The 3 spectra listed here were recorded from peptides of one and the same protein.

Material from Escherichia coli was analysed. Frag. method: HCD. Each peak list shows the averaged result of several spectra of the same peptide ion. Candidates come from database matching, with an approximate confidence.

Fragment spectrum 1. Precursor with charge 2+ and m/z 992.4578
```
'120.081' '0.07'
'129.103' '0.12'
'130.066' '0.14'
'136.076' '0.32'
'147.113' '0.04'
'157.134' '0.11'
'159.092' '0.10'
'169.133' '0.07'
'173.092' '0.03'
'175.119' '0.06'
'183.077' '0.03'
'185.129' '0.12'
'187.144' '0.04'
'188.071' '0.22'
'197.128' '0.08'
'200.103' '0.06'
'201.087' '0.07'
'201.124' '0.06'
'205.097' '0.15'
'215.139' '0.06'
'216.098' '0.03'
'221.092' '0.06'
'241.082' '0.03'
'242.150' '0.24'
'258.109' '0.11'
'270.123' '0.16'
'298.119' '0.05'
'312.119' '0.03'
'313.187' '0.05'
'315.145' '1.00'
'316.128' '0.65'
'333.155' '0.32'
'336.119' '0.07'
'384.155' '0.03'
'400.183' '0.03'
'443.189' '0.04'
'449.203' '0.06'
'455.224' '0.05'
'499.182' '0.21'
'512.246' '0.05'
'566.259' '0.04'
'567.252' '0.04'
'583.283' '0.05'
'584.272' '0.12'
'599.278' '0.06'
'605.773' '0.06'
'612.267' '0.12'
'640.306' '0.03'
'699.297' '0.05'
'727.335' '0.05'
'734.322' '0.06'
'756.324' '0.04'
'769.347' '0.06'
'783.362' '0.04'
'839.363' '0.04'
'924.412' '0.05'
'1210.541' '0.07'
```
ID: YGYDISGPATNAQEAIQW (99%)
Ions assigned: y1 205.097, y2 333.155, b2 221.092, b3 384.155, b4 499.182, b5 612.267, b6 699.297, b7 756.324, b9 924.412, b12 1210.541, y2-H2O 315.145, y2-NH3 316.128, a5 584.272, internal AIQ 313.187, internal GYD 336.119, internal AQEA 400.183, internal NAQE 443.189, internal GYDI 449.203, internal PATNA 455.224, internal PATNAQ 583.283, immonium Y 136.076, immonium W 159.092

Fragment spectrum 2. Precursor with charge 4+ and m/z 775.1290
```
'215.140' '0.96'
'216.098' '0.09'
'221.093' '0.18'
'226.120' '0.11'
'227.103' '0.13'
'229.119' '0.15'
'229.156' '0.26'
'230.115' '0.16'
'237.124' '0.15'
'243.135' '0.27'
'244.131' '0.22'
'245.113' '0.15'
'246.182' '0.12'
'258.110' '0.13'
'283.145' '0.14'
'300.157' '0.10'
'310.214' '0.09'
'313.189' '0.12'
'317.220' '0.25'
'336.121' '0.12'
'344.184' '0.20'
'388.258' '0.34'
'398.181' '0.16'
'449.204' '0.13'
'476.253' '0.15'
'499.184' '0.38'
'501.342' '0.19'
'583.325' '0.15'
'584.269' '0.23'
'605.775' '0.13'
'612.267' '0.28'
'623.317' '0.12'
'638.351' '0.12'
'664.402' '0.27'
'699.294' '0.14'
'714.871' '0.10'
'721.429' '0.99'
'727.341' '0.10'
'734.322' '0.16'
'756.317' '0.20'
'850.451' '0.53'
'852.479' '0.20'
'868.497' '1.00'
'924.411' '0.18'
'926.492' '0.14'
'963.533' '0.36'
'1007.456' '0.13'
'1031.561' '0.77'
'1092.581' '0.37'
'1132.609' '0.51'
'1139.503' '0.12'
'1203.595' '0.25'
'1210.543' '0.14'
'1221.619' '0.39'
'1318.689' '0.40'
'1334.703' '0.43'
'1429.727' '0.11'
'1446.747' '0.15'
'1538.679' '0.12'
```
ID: YGYDISGPATNAQEAIQWTYFGYLAAVK (99%)
Ions assigned: y2 246.182, y3 317.220, y4 388.258, y5 501.342, y6 664.402, y7 721.429, y8 868.497, y9 1031.561, y10 1132.609, y11 1318.689, y12 1446.747, b2 221.093, b4 499.184, b5 612.267, b7 756.317, b9 924.411, b11 1139.503, b12 1210.543, b15 1538.679, y2-NH3 229.156, y12-NH3 1429.727, y12-H2O 2+ 714.871, b10-H2O 1007.456, a5 584.269, internal TN 216.098, internal GPA 226.120, internal DI 229.119, internal QE-CO 230.115, internal QE 258.110, internal AIQ 313.189, internal GYD 336.121, internal GYDI 449.204

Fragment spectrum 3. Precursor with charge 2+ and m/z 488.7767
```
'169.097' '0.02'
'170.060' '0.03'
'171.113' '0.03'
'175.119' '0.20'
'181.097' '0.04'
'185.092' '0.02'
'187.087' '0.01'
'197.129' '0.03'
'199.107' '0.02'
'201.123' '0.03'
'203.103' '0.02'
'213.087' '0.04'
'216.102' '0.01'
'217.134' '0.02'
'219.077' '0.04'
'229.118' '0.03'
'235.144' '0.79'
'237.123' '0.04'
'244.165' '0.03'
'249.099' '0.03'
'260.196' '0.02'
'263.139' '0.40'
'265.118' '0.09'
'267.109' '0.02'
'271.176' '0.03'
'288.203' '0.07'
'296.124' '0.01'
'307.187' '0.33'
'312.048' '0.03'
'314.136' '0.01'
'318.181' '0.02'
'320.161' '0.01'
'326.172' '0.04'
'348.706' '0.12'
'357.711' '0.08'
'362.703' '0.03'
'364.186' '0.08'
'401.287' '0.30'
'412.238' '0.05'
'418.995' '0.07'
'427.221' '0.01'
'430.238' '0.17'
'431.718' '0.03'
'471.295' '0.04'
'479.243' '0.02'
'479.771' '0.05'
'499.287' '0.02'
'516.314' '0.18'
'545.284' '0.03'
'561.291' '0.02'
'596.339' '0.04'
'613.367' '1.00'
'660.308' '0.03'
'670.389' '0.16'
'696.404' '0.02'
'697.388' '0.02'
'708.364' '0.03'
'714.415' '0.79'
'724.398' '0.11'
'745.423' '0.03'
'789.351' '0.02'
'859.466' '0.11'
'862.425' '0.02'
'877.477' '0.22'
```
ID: VYTPDILR (99%)
Ions assigned: y1 175.119, y2 288.203, y3 401.287, y4 516.314, y5 613.367, y5 2+ 307.187, y6 714.415, y6 2+ 357.711, y7 877.477, b2 263.139, b3 364.186, y2-NH3 271.176, y4-NH3 499.287, y5-NH3 596.339, y6-H2O 696.404, y6-NH3 697.388, y6-H2O 2+ 348.706, y7-H2O 859.466, y7-H2O 2+ 430.238, a2 235.144, prec-H2O 2+ 479.771, internal TP-CO 171.113, internal TP-H2O 181.097, internal PD-CO 185.092, internal TP 199.107, internal DI-CO 201.123, internal PD 213.087, internal DI 229.118, internal YT-CO 237.123, internal YT 265.118, internal TPD-H2O 296.124, internal TPD 314.136, internal PDI 326.172, internal TPDI 427.221

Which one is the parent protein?
Formate acetyltransferase 1 (pflB, P09373).

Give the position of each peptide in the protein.
VYTPDILR (152-159), YGYDISGPATNAQEAIQW (241-258), YGYDISGPATNAQEAIQWTYFGYLAAVK (241-268).

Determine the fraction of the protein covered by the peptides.
Coverage by residue: 36 of 760 (5%).